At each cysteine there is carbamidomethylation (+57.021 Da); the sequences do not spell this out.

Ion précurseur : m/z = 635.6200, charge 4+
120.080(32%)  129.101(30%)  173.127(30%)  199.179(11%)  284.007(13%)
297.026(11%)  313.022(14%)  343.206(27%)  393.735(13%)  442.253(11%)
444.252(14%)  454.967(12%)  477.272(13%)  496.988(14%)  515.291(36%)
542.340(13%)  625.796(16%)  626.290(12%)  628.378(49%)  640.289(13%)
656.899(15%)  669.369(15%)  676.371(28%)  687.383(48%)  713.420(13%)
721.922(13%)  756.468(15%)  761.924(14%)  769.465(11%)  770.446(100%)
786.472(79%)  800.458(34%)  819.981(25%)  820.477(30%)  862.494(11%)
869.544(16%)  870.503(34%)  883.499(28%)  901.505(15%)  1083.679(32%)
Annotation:
343.206 y3
444.252 y4
515.291 y5
628.378 y6
756.468 y7
869.544 y8
1083.679 y10
542.340 y10 2+
713.420 y13 2+
770.446 y14 2+
819.981 y15 2+
870.503 y16 2+
687.383 b6
800.458 b7
901.505 b8
761.924 y14-NH3 2+
669.369 b6-H2O
883.499 b8-H2O
442.253 b8-H2O 2+
120.080 F immonium
820.477 y15 2+ iso1
Candidates, best first:
1. NPKFSILTVNNDITLLKLATPAR	firm, 99%
Precursor mass error: -1.0 ppm; Cleavages seen: 12 of 22; Precursor neutral mass: 2538.451 Da; Order not fixed by the main ion series: N1-I6, N11-I13, T14-L15, P21-R23

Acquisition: Material from Homo sapiens was analysed. Protease used: trypsin. Fragmentation: HCD.